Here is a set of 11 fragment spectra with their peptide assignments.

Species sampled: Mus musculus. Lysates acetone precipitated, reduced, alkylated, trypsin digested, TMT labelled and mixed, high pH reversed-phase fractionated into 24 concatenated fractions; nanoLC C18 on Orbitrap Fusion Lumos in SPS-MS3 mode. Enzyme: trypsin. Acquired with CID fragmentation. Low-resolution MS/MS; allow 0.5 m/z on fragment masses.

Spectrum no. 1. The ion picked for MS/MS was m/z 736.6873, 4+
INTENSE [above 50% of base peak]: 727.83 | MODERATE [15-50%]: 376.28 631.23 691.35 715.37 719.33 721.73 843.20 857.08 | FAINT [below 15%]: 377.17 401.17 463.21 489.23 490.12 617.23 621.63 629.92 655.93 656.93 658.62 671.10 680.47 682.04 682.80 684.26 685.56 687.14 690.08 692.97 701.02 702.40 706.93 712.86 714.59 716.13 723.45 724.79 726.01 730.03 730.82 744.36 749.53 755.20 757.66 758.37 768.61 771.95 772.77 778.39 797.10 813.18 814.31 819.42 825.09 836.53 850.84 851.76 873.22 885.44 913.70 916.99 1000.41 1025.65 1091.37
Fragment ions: y1 = 376.28; y2 = 489.23; y3 = 617.23; y11^2+ = 758.37; b5 = 744.36; b11^2+ = 715.37; y1 iso1 = 377.17; y2 iso1 = 490.12
Peptide: [+229.1629]-SVLQSPLFSQILNLQTSLQQLK[+229.1629] (confidence 0.90)
PTMs: a TMT 6/10/11-plex tag on the N-terminus and a TMT 6/10/11-plex tag on K22
Cleavages seen: 5 of 21
Taxon: Mus musculus
Observed mass: 2942.720 Da
Order taken from the database: S1-S5, P6-I11, L12-Q19

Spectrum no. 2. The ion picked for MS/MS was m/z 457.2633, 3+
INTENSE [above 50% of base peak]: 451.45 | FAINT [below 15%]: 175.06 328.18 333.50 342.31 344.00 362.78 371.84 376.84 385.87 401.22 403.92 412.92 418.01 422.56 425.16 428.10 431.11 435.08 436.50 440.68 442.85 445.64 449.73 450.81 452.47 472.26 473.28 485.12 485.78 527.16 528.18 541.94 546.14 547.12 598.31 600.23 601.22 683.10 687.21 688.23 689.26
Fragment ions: y4 = 472.26; y5 = 600.23; y6 = 687.21; y7^2+ = 412.92; b3 = 546.14; b4^2+ = 342.31; b5^2+ = 385.87; b6^2+ = 449.73; b7^2+ = 485.12; b8^2+ = 541.94; b6-H2O^2+ = 440.68; precursor-H2O^3+ = 451.45; y4 iso1 = 473.28; b3 iso1 = 547.12; y5 iso1 = 601.22; y6 iso1 = 688.23
Peptide: [+229.1629]-STQHSQALLR (confidence 0.99)
PTMs: a TMT 6/10/11-plex tag on the N-terminus
Cleavages seen: 6 of 9
Taxon: Mus musculus
Observed mass: 1368.768 Da
Order taken from the database: S1-Q3, L9-R10

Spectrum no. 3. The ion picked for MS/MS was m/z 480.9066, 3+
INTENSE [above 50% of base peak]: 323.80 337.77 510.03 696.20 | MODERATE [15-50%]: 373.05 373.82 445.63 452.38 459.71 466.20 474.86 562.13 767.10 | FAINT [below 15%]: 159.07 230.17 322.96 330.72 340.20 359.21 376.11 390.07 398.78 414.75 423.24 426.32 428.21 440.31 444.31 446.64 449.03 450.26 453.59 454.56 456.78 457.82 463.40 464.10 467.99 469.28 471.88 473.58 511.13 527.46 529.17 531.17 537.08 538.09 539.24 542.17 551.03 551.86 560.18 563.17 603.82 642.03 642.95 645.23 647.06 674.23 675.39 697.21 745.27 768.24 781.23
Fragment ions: y3 = 423.24; y5 = 696.20; y6 = 767.10; y7^2+ = 452.38; b1 = 390.07; b2 = 537.08; b3 = 674.23; b3^2+ = 337.77; b4 = 745.27; b4^2+ = 373.05; b5^2+ = 466.20; b7^2+ = 560.18; y4 or b6^2+ = 510.03; precursor-H2O^3+ = 474.86; immonium W = 159.07; b2 iso1 = 538.09; b3 iso1 = 675.39; y5 iso1 = 697.21; y6 iso1 = 768.24
Peptide: [+229.1629]-C[+57.0215]FHAWSTFR (confidence 0.99)
PTMs: a TMT 6/10/11-plex tag on the N-terminus and carbamidomethylation on C1
Cleavages seen: 7 of 8
Taxon: Mus musculus
Observed mass: 1439.698 Da
Order taken from the database: F8-R9

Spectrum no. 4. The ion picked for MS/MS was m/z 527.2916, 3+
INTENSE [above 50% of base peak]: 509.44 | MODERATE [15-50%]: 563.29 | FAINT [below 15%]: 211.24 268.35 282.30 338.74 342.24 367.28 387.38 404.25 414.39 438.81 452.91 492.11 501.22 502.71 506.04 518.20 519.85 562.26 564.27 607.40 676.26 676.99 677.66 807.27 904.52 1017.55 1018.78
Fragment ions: y5 = 676.26; y5^2+ = 338.74; y6 = 807.27; y8 = 1017.55; y8^2+ = 509.44; b1 = 367.28; b3 = 563.29; b3^2+ = 282.30; b5^2+ = 387.38; b6 = 904.52; b6^2+ = 452.91; b7^2+ = 501.22; b3 iso1 = 564.27
Peptide: [+229.1629]-HPVPLMPEFQR (confidence 0.99)
PTMs: a TMT 6/10/11-plex tag on the N-terminus
Cleavages seen: 5 of 10
Taxon: Mus musculus
Observed mass: 1578.853 Da
Order taken from the database: P2-V3, P4-L5, E8-R11

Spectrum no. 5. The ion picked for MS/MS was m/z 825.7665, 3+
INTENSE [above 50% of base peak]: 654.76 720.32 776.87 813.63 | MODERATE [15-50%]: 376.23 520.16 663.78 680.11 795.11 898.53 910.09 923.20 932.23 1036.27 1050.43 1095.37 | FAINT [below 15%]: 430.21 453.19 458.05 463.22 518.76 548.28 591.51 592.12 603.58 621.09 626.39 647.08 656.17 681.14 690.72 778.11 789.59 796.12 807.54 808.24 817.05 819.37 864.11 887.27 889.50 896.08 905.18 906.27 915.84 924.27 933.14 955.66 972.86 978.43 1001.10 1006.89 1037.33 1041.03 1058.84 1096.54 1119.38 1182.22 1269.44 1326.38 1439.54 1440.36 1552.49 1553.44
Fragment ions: y1 = 376.23; y2 = 463.22; y3 = 520.16; y4 = 680.11; y5 = 795.11; y6 = 923.20; y7 = 1036.27; y7^2+ = 518.76; y9^2+ = 603.58; y10^2+ = 647.08; y11^2+ = 690.72; y14^2+ = 910.09; b2 = 430.21; b4 = 656.17; b5 = 819.37; b6 = 932.23; b7 = 1095.37; b7^2+ = 548.28; b8 = 1182.22; b9 = 1269.44; b10 = 1326.38; b10^2+ = 663.78; b11 = 1439.54; b11^2+ = 720.32; b12 = 1552.49; b12^2+ = 776.87; b14^2+ = 898.53; b15^2+ = 978.43; b16^2+ = 1006.89; b17^2+ = 1050.43; y6-H2O = 905.18; y6-NH3 = 906.27; b10-H2O^2+ = 654.76; y4 iso1 = 681.14; y5 iso1 = 796.12; y6 iso1 = 924.27; b6 iso1 = 933.14; y7 iso1 = 1037.33; b7 iso1 = 1096.54; b11 iso1 = 1440.36; b12 iso1 = 1553.44
Peptide: [+229.1629]-SLPEYLYSSGLLQDC[+57.0215]GSK[+229.1629] (confidence 0.99)
PTMs: a TMT 6/10/11-plex tag on the N-terminus, carbamidomethylation on C15 and a TMT 6/10/11-plex tag on K18
Cleavages seen: 15 of 17
Taxon: Mus musculus
Observed mass: 2474.278 Da
Order taken from the database: S1-L2, P3-E4

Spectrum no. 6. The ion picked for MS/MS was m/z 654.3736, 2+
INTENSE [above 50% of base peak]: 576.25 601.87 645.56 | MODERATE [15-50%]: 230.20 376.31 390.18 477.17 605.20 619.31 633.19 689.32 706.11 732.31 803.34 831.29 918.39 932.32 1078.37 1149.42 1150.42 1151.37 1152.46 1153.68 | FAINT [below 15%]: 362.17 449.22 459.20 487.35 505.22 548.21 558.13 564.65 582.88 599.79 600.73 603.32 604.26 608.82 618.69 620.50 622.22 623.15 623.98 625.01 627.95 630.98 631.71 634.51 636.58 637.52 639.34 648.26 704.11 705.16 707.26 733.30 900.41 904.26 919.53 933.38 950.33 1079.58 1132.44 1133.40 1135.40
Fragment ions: y1 = 376.31; y2 = 505.22; y3 = 619.31; y4 = 732.31; y5 = 831.29; y6 = 918.39; b1 = 390.18; b2 = 477.17; b3 = 576.25; b4 = 689.32; b5 = 803.34; b6 = 932.32; y6-H2O = 900.41; b2-H2O = 459.20; b3-H2O = 558.13; a1 = 362.17; a2 = 449.22; a3 = 548.21; precursor-H2O^2+ = 645.56; y3 iso1 = 620.50; y4 iso1 = 733.30; y6 iso1 = 919.53; b6 iso1 = 933.38
Peptide: [+229.1629]-C[+57.0215]SVLNEK[+229.1629] (confidence 0.99)
PTMs: a TMT 6/10/11-plex tag on the N-terminus, carbamidomethylation on C1 and a TMT 6/10/11-plex tag on K7
Cleavages seen: 6 of 6
Taxon: Mus musculus
Observed mass: 1306.733 Da
Order taken from the database: none

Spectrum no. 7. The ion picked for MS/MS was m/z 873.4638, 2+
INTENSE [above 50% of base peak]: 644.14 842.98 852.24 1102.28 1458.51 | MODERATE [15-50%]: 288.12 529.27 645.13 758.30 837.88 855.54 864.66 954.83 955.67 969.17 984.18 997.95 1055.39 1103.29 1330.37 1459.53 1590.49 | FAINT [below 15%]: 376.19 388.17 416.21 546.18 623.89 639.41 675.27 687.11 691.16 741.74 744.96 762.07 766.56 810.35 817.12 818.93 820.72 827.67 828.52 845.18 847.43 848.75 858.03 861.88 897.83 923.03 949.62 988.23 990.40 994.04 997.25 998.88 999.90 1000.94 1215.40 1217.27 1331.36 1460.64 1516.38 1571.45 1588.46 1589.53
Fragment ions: y2 = 288.12; y5 = 691.16; y6 = 762.07; y8 = 988.23; y9 = 1102.28; y10 = 1217.27; y11 = 1330.37; b1 = 416.21; b2 = 529.27; b3 = 644.14; b4 = 758.30; b6 = 984.18; b7 = 1055.39; b8 = 1215.40; b10 = 1458.51; b11 = 1571.45; a1 = 388.17; precursor-H2O^2+ = 864.66; b3 iso1 = 645.13; y9 iso1 = 1103.29; y11 iso1 = 1331.36; b10 iso1 = 1459.53
Peptide: [+229.1629]-WLDNILAC[+57.0215]QDLR (confidence 0.99)
PTMs: a TMT 6/10/11-plex tag on the N-terminus and carbamidomethylation on C8
Cleavages seen: 9 of 11
Taxon: Mus musculus
Observed mass: 1744.913 Da
Order taken from the database: Q9-D10

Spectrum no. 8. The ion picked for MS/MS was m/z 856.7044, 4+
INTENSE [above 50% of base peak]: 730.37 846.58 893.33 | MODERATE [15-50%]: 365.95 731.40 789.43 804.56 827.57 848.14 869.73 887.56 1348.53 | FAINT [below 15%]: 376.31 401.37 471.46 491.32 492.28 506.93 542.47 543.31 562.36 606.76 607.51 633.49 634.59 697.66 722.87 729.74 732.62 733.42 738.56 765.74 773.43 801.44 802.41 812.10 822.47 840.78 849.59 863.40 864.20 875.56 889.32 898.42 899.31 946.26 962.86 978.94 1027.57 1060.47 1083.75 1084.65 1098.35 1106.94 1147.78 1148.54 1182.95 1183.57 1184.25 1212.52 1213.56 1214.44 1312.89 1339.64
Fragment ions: y1 = 376.31; y2 = 491.32; y3 = 562.36; y4 = 633.49; y5 = 730.37; y5^2+ = 365.95; y6 = 801.44; y18^2+ = 1106.94; y18^3+ = 738.56; b6 = 773.43; b10^2+ = 542.47; b11 = 1212.52; b19^2+ = 1147.78; b18^2+ or b10 = 1083.75; y2 iso1 = 492.28; y5 iso1 = 731.40; y6 iso1 = 802.41; b11 iso1 = 1213.56
Peptide: [+229.1629]-VNGDASPAAAEPGAK[+229.1629]EELQANGSAPAADK[+229.1629] (confidence 0.99)
PTMs: a TMT 6/10/11-plex tag on the N-terminus, a TMT 6/10/11-plex tag on K15 and a TMT 6/10/11-plex tag on K29
Cleavages seen: 10 of 28
Taxon: Mus musculus
Observed mass: 3422.788 Da
Order taken from the database: V1-S6, P7-A10, P12-Q19, A20-S23

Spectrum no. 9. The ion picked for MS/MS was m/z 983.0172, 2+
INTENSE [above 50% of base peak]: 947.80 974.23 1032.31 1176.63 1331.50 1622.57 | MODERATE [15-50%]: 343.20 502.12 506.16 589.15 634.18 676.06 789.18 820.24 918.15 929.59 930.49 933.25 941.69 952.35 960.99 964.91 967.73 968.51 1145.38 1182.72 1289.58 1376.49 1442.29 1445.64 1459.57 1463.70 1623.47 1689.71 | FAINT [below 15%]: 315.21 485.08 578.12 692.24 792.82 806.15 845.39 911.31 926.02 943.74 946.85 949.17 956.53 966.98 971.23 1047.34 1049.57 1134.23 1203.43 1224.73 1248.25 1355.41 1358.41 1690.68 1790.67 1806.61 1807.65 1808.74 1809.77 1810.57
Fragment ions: y4 = 502.12; y5 = 589.15; y6 = 676.06; y7 = 789.18; y8 = 918.15; y9 = 1032.31; y10 = 1145.38; y11 = 1331.50; y12 = 1459.57; y13 = 1622.57; b1 = 343.20; b2 = 506.16; b3 = 634.18; b4 = 820.24; b5 = 933.25; b6 = 1047.34; b7 = 1176.63; b8 = 1289.58; b9 = 1376.49; b10 = 1463.70; b12 = 1689.71; b13 = 1790.67; y4-NH3 = 485.08; b10-H2O = 1445.64; a1 = 315.21; precursor-H2O^2+ = 974.23; y13 iso1 = 1623.47; b12 iso1 = 1690.68
Peptide: [+229.1629]-IYQWINELSSPETR (confidence 0.99)
PTMs: a TMT 6/10/11-plex tag on the N-terminus
Cleavages seen: 12 of 13
Taxon: Mus musculus
Observed mass: 1964.020 Da
Order taken from the database: P11-E12

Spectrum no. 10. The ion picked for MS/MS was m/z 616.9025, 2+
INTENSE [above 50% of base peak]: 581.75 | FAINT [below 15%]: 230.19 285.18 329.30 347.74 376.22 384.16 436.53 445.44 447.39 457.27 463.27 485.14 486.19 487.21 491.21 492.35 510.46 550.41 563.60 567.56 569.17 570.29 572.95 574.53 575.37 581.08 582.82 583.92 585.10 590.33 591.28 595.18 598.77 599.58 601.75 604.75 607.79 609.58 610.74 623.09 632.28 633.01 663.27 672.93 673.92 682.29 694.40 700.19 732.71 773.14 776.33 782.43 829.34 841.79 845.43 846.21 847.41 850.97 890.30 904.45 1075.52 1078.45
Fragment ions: y3 = 550.41; y4 = 663.27; y6 = 847.41; y7 = 904.45; b3 = 457.27; precursor-H2O^2+ = 607.79
Peptide: [+229.1629]-VGAIISSK[+229.1629] (confidence 0.90)
PTMs: a TMT 6/10/11-plex tag on the N-terminus and a TMT 6/10/11-plex tag on K8
Cleavages seen: 5 of 7
Taxon: Mus musculus
Observed mass: 1231.790 Da
Order taken from the database: S6-K8

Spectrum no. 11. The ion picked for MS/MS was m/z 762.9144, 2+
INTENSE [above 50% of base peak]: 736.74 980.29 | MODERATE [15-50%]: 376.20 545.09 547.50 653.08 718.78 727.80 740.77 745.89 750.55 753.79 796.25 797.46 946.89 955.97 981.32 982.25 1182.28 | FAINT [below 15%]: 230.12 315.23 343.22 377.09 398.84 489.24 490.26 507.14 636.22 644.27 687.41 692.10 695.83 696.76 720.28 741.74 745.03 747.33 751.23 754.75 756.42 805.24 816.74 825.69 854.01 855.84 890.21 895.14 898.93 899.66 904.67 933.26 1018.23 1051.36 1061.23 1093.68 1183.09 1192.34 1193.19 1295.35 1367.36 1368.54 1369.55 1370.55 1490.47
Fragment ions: y6 = 720.28; y8 = 980.29; y10 = 1182.28; b1 = 343.22; b3 = 545.09; b4 = 692.10; b5 = 805.24; b6 = 933.26; b7 = 1061.23; a1 = 315.23; precursor-H2O^2+ = 753.79; y8 iso1 = 981.32; y10 iso1 = 1183.09
Peptide: [+229.1629]-ISDFLQQTTSR (confidence 0.98)
PTMs: a TMT 6/10/11-plex tag on the N-terminus
Cleavages seen: 6 of 10
Taxon: Mus musculus
Observed mass: 1523.814 Da
Order taken from the database: S2-D3, T8-R11